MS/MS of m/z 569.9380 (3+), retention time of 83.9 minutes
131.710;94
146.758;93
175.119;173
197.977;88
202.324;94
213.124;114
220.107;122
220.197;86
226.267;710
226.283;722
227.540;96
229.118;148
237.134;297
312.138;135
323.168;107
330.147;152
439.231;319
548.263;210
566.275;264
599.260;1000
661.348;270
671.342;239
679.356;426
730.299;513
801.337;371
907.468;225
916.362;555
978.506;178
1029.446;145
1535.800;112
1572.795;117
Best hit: VHPMTLLDAMC(+57.02)TYR, confident
Theoretical neutral mass: 1706.7943 Da
Error: -1.2 ppm
Neutral mass: 1706.792 Da
Stretches of unproven order: V1-H2, P3-T5, T12-Y13
Annotation:
- 175.119: y1
- 229.118: LD internal
- 237.134: b2
- 312.138: PMT-H2O internal
- 330.147: PMT internal
- 439.231: y3
- 548.263: b5-H2O
- 566.275: b5
- 599.260: y4
- 661.348: b6-H2O
- 671.342: PMTLLD internal
- 679.356: b6
- 730.299: y5
- 801.337: y6
- 907.468: b8
- 916.362: y7
- 978.506: b9
- 1029.446: y8

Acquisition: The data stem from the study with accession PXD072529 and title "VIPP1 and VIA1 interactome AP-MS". Species in the dataset: Synechocystis sp. PCC 6803 and Chlamydomonas reinhardtii. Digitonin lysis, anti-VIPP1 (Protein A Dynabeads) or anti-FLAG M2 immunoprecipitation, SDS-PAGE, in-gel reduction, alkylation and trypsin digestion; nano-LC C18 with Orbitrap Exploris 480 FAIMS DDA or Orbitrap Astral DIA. Cleavage enzyme: trypsin. Dissociation method: HCD.